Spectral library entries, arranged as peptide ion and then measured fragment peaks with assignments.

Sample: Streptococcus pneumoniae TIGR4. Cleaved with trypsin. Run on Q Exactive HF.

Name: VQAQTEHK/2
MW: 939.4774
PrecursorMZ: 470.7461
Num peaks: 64
72.08 100 imm. V
77.70 2
84.07 15
101.08 8
110.07 16 imm. H
117.10 41
129.10 13 y1-H2O
130.09 8 y1-NH3
147.11 14 y1
155.08 3
156.08 7
169.13 4
172.11 3
183.09 8
194.08 12
197.13 5
200.12 8
210.03 7
211.11 22 b2-NH3
216.12 3
227.10 4
228.13 30 b2
229.21 4
232.95 2
246.69 2
258.14 5
266.16 16 y2-H2O
267.11 5 internal-EH
276.15 3
283.14 3
284.17 29 y2
296.11 7
299.17 4 b3
310.17 3
311.13 4
326.17 3
337.73 2
344.17 2
357.87 2
359.86 3
368.15 3
371.19 3
372.90 4
373.21 25
376.88 5
386.16 2
395.19 4
403.19 2
404.18 4
412.20 15 y7-H2O++
412.70 13 y7-NH3++
426.20 3
453.85 2
454.27 3
496.25 3 y4-H2O
514.26 9 y4
539.24 3
567.25 5
585.26 3
625.29 3 y5-NH3
642.32 3 y5
696.33 2 y6-NH3
713.35 19 y6
714.36 5
Assignment confidence: 99%

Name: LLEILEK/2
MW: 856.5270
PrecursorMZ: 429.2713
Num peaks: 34
60.30 2
73.05 14
84.08 3 imm. K-NH3
86.10 54 imm. L/I
87.10 3 imm. L/I isotope
89.06 6
91.06 19
95.76 2
98.99 3
129.10 6 y1-H2O
130.09 2 y1-NH3
133.09 4
147.11 7 y1
149.04 18
167.06 26
199.17 27
200.18 3
215.14 5
225.04 7
227.18 6 b2
240.13 3
243.13 11
245.07 2
258.15 7 y2-H2O
276.16 6 y2
324.99 5
333.18 2
341.02 31
343.00 4
356.22 5 b3
359.03 100
389.24 5 y3
412.31 3
631.36 4 y5
Assignment confidence: 99%

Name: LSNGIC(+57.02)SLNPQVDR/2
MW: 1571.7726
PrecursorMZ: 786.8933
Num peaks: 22
122.26 11
172.07 15 internal-NG
175.12 56 y1
192.94 10
220.57 15
225.13 12
234.44 12
259.10 21 internal-SNG
285.15 16 internal-NGI
309.16 13
327.17 30
355.16 17 b4-NH3
372.19 26 b4
440.24 12
614.33 78 y5
728.37 37 y6
841.46 19 y7
928.49 50 y8
1088.53 100 y9
1089.51 45
1090.54 21
1258.60 17 y11
Assignment confidence: 99%

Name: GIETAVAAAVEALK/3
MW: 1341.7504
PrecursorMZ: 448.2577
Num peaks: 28
129.10 8 y1-H2O
143.12 100 a2
147.11 18 y1
149.05 8
167.05 10
171.11 25 b2
173.09 8 internal-TA
195.08 7
201.08 6
213.09 9
260.20 10 y2
284.13 10
326.03 31
331.23 13 y3
343.02 14
359.03 15
361.03 60
362.03 20
371.20 12 internal-AAVE
383.19 8 b4-H2O
442.24 11
460.28 18 y4
473.75 6
559.35 20 y5
630.38 22 y6
701.41 16 y7
772.45 11 y8
826.22 6
Assignment confidence: 99%

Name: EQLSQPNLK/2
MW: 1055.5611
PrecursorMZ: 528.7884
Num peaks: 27
74.06 9
77.45 11
84.06 25
86.10 58 imm. L/I
102.05 20 a1
105.77 9
129.08 57
147.11 15 y1
173.13 13
175.12 29
212.10 38 internal-PN
234.02 13
240.10 57 b2-H2O
241.09 10
258.11 28 b2
296.88 17
320.88 20
325.19 25 internal-PNL
353.18 11 b3-H2O
390.87 22
414.87 20
436.73 14
471.29 100 y4
582.33 15 y5-NH3
661.40 10
686.38 20 y6
799.46 12 y7
Assignment confidence: 99%

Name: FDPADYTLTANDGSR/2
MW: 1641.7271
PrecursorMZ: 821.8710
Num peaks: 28
120.08 26 imm. F
136.07 16 imm. Y
141.10 16
162.69 11
169.10 35 internal-PA
217.10 16
220.36 14
284.12 100
319.17 64
419.19 17
437.18 11
447.19 13
530.21 16
548.24 21 y5
619.27 31 y6
670.85 13
720.34 61
721.33 20
833.40 49 y8
834.42 29
894.03 15
934.48 64
935.46 19
1097.51 35 y10
1098.53 27
1212.53 51 y11
1283.56 29 y12
1284.63 18
Assignment confidence: 99%